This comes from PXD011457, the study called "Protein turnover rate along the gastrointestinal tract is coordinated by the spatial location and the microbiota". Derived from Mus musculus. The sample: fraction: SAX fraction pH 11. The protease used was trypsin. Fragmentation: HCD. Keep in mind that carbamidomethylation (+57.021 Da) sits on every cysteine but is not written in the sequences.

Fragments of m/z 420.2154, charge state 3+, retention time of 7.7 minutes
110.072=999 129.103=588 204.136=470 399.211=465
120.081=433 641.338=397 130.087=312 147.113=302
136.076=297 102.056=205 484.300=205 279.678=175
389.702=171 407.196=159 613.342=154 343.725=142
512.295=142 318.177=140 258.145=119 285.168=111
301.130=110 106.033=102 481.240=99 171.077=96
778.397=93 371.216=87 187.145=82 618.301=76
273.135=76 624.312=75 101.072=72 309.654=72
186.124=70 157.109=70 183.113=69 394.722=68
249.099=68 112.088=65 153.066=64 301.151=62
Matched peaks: y1 +K (147.113), y2 +G (204.136), y3 +N (318.177), y4 +Y (481.240), y5 +H (618.301), y5²⁺ (309.654), b2 +RQ (285.168), b3 +N (399.211), b4 +L (512.295), b5 +E (641.338), b6 +H (778.397), b6²⁺ (389.702), y1-H2O (129.103), y1-NH3 (130.087), y2-H2O (186.124), y3-NH3 (301.151), b5-NH3 (624.312), a3 (371.216), a4 (484.300), a5 (613.342), int(HY-CO) (273.135), int(HY) (301.130), Imm-Q (101.072), Imm-E (102.056), Imm-H (110.072), Imm-R-NH3 (112.088), Imm-Y (136.076)
Putative IDs:
1) RQNLEHYNGK 0.99
Modified residues: none | Precursor error: +2.3 ppm